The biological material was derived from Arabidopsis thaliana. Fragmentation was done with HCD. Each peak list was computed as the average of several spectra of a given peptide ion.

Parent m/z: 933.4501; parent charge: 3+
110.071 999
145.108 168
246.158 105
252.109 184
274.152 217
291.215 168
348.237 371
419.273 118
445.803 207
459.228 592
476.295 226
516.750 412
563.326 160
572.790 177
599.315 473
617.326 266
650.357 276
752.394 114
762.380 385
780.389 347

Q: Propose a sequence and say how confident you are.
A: (+144.10)-EIETYHNLLEGGQEDFESSGAGK(+144.10)
Estimated probability: 0.99

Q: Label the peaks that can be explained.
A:
- 110.07: H immonium
- 145.11: tag ion
- 246.16: a1
- 252.11: int HN
- 274.15: b1
- 291.22: y1
- 348.24: y2
- 419.27: y3
- 459.23: b6²⁺
- 476.30: y4
- 563.33: y5
- 572.79: b8²⁺
- 599.32: b4-H2O
- 617.33: b4
- 650.36: y6
- 752.39: a5
- 762.38: b5-H2O
- 780.39: b5

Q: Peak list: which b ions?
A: b1, b4, b5, b6 and b8.

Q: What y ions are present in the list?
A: y1, y2, y3, y4, y5 and y6.

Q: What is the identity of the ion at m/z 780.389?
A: mz=780.389; ion=b5; description=the first 5 residues (EIETY), charge 1+